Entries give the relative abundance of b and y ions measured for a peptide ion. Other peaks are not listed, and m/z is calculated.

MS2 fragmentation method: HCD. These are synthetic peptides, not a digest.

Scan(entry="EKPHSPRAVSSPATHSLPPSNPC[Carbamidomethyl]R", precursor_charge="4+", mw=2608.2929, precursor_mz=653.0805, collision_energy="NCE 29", msms={226.119: (1, "b6+++"), 258.145: (3, "b2+"), 365.669: (5, "y6++"), 414.195: (81, "y7++"), 432.202: (1, "y3+"), 470.737: (3, "y8++"), 528.274: (10, "b15+++"), 557.285: (24, "b16+++"), 579.289: (1, "b5+"), 582.783: (6, "y10++"), 588.810: (10, "b11++"), 594.980: (12, "b17+++"), 627.331: (3, "b18+++"), 645.327: (1, "y18+++"), 672.855: (1, "b13++"), 717.351: (3, "y13++"), 723.378: (8, "b14++"), 730.330: (21, "y6+"), 752.375: (5, "y21+++"), 784.726: (51, "y22+++"), 791.908: (3, "b15++"), 812.401: (1, "b23+++"), 827.383: (100, "y7+"), 835.424: (6, "b16++"), 891.966: (9, "b17++"), 940.467: (8, "y8+"), 1027.499: (12, "y9+")})

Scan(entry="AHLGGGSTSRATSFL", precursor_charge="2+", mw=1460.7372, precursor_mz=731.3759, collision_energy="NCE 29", msms={209.103: (100, "b2+"), 279.170: (3, "y2+"), 322.187: (43, "b3+"), 379.209: (5, "b4+"), 436.230: (3, "b5+"), 493.252: (1, "b6+"), 548.778: (3, "b12++"), 592.294: (5, "b13++"), 665.829: (7, "b14++"), 695.857: (19, "y14++"), 781.420: (1, "y7+"), 882.468: (3, "y8+"), 969.500: (3, "y9+"), 1026.521: (5, "y10+"), 1083.543: (9, "y11+"), 1096.549: (1, "b12+"), 1140.564: (69, "y12+"), 1253.648: (67, "y13+")})

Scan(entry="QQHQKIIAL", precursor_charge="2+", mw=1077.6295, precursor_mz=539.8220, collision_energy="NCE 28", msms={132.102: (38, "y1+"), 203.139: (100, "y2+"), 257.124: (23, "b2+"), 316.223: (21, "y3+"), 325.672: (11, "b5++"), 382.214: (37, "b6++"), 394.183: (17, "b3+"), 411.763: (42, "y7++"), 438.756: (36, "b7++"), 474.275: (53, "b8++"), 475.793: (4, "y8++"), 522.242: (9, "b4+"), 557.402: (18, "y5+"), 650.337: (17, "b5+"), 685.461: (17, "y6+"), 763.421: (37, "b6+"), 822.520: (46, "y7+"), 876.505: (29, "b7+"), 947.542: (5, "b8+")})

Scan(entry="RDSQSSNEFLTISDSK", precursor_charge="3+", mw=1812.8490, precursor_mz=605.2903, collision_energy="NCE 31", msms={147.113: (9, "y1+"), 234.145: (35, "y2+"), 272.135: (2, "b2+"), 349.172: (10, "y3+"), 359.167: (3, "b3+"), 388.170: (2, "b7++"), 436.204: (52, "y4+"), 452.691: (43, "b8++"), 487.226: (26, "b4+"), 549.288: (39, "y5+"), 574.258: (24, "b5+"), 633.291: (12, "b11++"), 650.336: (100, "y6+"), 661.290: (28, "b6+"), 763.420: (66, "y7+"), 775.333: (37, "b7+"), 904.375: (94, "b8+"), 910.488: (31, "y8+"), 1039.531: (9, "y9+"), 1051.444: (37, "b9+"), 1153.573: (4, "y10+"), 1164.528: (3, "b10+")})

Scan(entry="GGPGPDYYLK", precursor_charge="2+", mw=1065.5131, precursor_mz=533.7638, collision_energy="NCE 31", msms={115.050: (2, "b2+"), 147.113: (14, "y1+"), 212.103: (7, "b3+"), 260.197: (8, "y2+"), 269.124: (13, "b4+"), 399.705: (11, "y6++"), 423.260: (6, "y3+"), 428.216: (2, "y7++"), 476.742: (100, "y8++"), 505.253: (7, "y9++"), 586.324: (9, "y4+"), 701.350: (3, "y5+"), 798.403: (35, "y6+"), 855.425: (36, "y7+"), 920.415: (1, "b9+"), 952.477: (5, "y8+")})

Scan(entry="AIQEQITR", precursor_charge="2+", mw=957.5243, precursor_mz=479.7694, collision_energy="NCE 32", msms={175.119: (31, "y1+"), 185.128: (18, "b2+"), 276.167: (21, "y2+"), 313.187: (4, "b3+"), 389.251: (12, "y3+"), 442.230: (2, "b4+"), 517.309: (27, "y4+"), 646.352: (51, "y5+"), 774.410: (100, "y6+"), 887.495: (2, "y7+")})

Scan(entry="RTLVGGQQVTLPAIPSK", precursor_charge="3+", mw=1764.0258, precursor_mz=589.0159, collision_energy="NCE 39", msms={147.113: (22, "y1+"), 186.124: (2, "b3++"), 234.145: (19, "y2+"), 264.169: (4, "b5++"), 292.679: (5, "b6++"), 306.689: (10, "y6++"), 331.198: (100, "y3+"), 356.709: (4, "b7++"), 371.240: (17, "b3+"), 420.738: (5, "b8++"), 444.282: (9, "y4+"), 470.309: (39, "b4+"), 515.319: (3, "y5+"), 520.796: (3, "b10++"), 527.330: (21, "b5+"), 584.352: (29, "b6+"), 612.372: (36, "y6+"), 712.410: (34, "b7+"), 725.456: (4, "y7+"), 826.503: (8, "y8+"), 840.469: (31, "b8+"), 925.572: (3, "y9+"), 939.537: (3, "b9+"), 1040.585: (2, "b10+"), 1153.669: (2, "b11+")})

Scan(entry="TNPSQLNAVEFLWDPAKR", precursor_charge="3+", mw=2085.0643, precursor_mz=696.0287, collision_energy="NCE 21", msms={216.098: (40, "b2+"), 313.151: (1, "b3+"), 471.304: (3, "y4+"), 723.380: (6, "y12++"), 772.410: (1, "y6+"), 779.922: (9, "y13++"), 843.952: (6, "y14++"), 887.468: (6, "y15++"), 935.994: (100, "y16++")})

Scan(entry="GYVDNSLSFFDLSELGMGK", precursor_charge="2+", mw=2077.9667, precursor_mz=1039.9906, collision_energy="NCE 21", msms={204.134: (26, "y2+"), 221.092: (19, "b2+"), 320.160: (11, "b3+"), 335.175: (11, "y3+"), 392.196: (41, "y4+"), 435.187: (7, "b4+"), 505.280: (15, "y5+"), 549.230: (7, "b5+"), 634.323: (15, "y6+"), 636.262: (15, "b6+"), 721.355: (37, "y7+"), 722.363: (7, "y13++"), 749.346: (11, "b7+"), 834.439: (15, "y8+"), 836.378: (11, "b8+"), 880.414: (7, "y16++"), 929.948: (15, "y17++"), 949.466: (33, "y9+"), 983.447: (7, "b9+"), 1096.534: (56, "y10+"), 1130.515: (7, "b10+"), 1243.603: (48, "y11+"), 1245.542: (7, "b11+"), 1330.635: (100, "y12+"), 1358.626: (7, "b12+"), 1443.719: (26, "y13+"), 1530.751: (22, "y14+"), 1644.794: (11, "y15+"), 1687.785: (7, "b15+"), 1759.821: (11, "y16+")})

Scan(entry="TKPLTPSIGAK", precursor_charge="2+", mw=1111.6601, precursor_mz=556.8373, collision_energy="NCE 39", msms={147.113: (7, "y1+"), 218.150: (4, "y2+"), 230.150: (19, "b2+"), 275.171: (26, "y3+"), 388.255: (15, "y4+"), 442.266: (7, "y9++"), 475.287: (10, "y5+"), 506.314: (1, "y10++"), 572.340: (100, "y6+"), 673.388: (46, "y7+"), 786.472: (19, "y8+"), 883.525: (54, "y9+")})

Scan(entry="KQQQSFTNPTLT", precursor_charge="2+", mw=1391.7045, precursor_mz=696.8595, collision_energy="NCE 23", msms={120.066: (3, "y1+"), 233.150: (43, "y2+"), 257.161: (3, "b2+"), 385.219: (8, "b3+"), 431.250: (100, "y4+"), 481.738: (17, "b8++"), 513.278: (15, "b4+"), 530.265: (13, "b9++"), 545.293: (13, "y5+"), 580.788: (68, "b10++"), 600.310: (12, "b5+"), 637.330: (57, "b11++"), 646.341: (5, "y6+"), 747.378: (17, "b6+"), 793.409: (3, "y7+"), 848.426: (22, "b7+"), 880.441: (3, "y8+"), 962.469: (92, "b8+"), 1160.569: (30, "b10+")})

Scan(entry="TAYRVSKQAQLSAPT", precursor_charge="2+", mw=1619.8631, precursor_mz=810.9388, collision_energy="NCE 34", msms={173.092: (8, "b2+"), 217.118: (100, "y2+"), 288.155: (9, "y3+"), 336.155: (1, "b3+"), 467.759: (4, "b8++"), 492.257: (11, "b4+"), 503.277: (8, "b9++"), 567.307: (6, "b10++"), 591.325: (9, "b5+"), 616.330: (1, "y6+"), 623.849: (3, "b11++"), 667.365: (3, "b12++"), 678.357: (12, "b6+"), 702.883: (7, "b13++"), 806.452: (8, "b7+"), 934.510: (6, "b8+"), 1005.548: (6, "b9+"), 1133.606: (6, "b10+"), 1246.690: (3, "b11+"), 1333.722: (5, "b12+"), 1404.759: (13, "b13+")})

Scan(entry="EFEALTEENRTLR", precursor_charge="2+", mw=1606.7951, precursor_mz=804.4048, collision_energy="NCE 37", msms={175.119: (100, "y1+"), 277.118: (82, "b2+"), 288.203: (14, "y2+"), 389.251: (23, "y3+"), 394.722: (27, "y6++"), 406.161: (68, "b3+"), 477.198: (18, "b4+"), 509.767: (9, "y8++"), 566.309: (14, "y9++"), 601.828: (91, "y10++"), 659.395: (14, "y5+"), 666.349: (23, "y11++"), 739.884: (64, "y12++"), 1018.528: (23, "y8+"), 1131.612: (5, "y9+"), 1202.649: (14, "y10+")})

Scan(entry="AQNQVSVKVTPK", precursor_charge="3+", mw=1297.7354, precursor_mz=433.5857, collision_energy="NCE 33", msms={147.113: (20, "y1+"), 200.103: (53, "b2+"), 244.166: (95, "y2+"), 286.692: (6, "y5++"), 314.146: (5, "b3+"), 336.226: (4, "y6++"), 345.213: (46, "y3+"), 379.742: (37, "y7++"), 429.276: (21, "y8++"), 442.204: (4, "b4+"), 444.282: (24, "y4+"), 493.306: (8, "y9++"), 550.327: (39, "y10++"), 572.377: (42, "y5+"), 671.445: (19, "y6+"), 758.477: (100, "y7+"), 857.545: (60, "y8+"), 985.604: (4, "y9+")})